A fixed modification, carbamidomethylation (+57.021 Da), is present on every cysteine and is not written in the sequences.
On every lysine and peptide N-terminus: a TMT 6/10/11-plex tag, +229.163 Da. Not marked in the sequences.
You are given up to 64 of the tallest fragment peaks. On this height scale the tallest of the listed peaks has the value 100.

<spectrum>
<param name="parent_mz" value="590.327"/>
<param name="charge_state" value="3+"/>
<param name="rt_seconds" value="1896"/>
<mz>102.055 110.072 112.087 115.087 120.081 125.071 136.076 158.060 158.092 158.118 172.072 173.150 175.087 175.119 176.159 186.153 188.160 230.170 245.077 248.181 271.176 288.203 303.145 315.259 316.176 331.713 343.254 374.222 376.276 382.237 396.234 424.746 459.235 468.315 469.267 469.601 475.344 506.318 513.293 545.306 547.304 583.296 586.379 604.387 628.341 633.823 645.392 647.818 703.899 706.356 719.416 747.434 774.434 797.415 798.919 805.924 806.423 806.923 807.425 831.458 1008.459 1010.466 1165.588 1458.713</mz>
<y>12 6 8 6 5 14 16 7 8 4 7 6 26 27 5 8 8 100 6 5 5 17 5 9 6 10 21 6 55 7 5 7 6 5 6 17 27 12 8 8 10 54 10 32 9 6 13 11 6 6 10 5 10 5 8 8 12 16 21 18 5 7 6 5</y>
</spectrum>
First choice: LYREGW[Oxidation]DEVK
Confidence in the match: 90%
Could also be: n/a
Modifications: oxidation on W6
Molecular formula: C75[13C]8H127N17[15N]2O23
Calculated monoisotopic mass: 1767.9561 Da
Backbone bonds with an ion: 9 of 9
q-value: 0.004
Source protein: Nebulin (Neb, A0A571BF58)
Taxon: Mus musculus
Precursor neutral mass: 1767.959 Da
Order not fixed by the main ion series: none
Assigned peaks: E immonium 102.055; R-17 immonium 112.087; Y immonium 136.076; tag ion 230.170; a1 315.259; b3^2+ 331.713; b1 343.254; y1 376.276; b4^2+ 396.234; b5^2+ 424.746; y2 475.344; b2 506.318; b7^2+ 583.296; y3-18 586.379; y3 604.387; b3-17 645.392; b8^2+ 647.818; y4 719.416; b4-17 774.434; b5-17 831.458; b7 1165.588

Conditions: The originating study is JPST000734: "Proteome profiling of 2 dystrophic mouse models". Origin (species): Mus musculus. Sample details: strain: C57BL/6 background; material: tibialis anterior muscle; health: mixed: healthy and Duchenne muscular dystrophy models; time: 16 weeks of age; multiplexed genotypes: wild type, mdx, mdx52 (3 mice each); fraction: IEF fraction 67. Cleaved with trypsin. Spectra were acquired by HCD fragmentation; the instrument was Q Exactive.